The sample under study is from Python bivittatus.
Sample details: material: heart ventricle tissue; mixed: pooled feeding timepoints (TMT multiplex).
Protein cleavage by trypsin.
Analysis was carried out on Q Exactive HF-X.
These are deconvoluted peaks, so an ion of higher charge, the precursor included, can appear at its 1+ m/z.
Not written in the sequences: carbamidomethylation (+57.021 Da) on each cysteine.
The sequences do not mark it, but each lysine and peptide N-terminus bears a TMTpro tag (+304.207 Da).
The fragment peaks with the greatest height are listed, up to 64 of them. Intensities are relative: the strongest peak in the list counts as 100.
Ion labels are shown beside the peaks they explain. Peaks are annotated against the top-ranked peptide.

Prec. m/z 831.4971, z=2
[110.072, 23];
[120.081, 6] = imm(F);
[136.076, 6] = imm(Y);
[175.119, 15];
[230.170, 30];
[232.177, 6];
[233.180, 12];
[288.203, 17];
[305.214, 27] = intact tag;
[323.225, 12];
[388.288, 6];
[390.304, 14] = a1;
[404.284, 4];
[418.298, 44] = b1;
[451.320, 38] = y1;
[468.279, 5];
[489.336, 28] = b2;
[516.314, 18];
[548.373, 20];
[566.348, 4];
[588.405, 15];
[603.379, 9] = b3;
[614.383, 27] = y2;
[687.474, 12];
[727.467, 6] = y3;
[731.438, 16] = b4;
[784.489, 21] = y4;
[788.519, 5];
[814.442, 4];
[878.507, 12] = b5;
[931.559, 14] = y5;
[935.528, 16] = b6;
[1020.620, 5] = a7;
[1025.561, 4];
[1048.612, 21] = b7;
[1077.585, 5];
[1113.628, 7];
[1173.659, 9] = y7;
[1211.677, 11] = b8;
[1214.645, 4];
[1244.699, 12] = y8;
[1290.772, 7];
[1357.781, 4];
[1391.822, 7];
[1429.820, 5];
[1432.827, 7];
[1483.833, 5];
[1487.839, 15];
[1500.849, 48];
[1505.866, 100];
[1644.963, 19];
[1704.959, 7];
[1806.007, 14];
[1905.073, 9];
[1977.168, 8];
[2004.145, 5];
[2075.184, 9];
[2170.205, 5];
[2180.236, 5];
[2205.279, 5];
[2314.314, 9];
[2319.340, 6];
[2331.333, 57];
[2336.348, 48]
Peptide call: LANQFGIYK - near certain
Modifications: only the fixed ones
Molecular formula: C66[13C]14H126N14[15N]4O19
Explained intensity: 35%
Backbone bonds with an ion: 8 of 8
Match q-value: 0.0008
From protein: Leucine-rich PPR motif-containing protein, mitochondrial (LRPPRC, A0A9F2NB06)
Species: Python bivittatus
Observed mass: 1660.980 Da
Order not shown by the fragments: none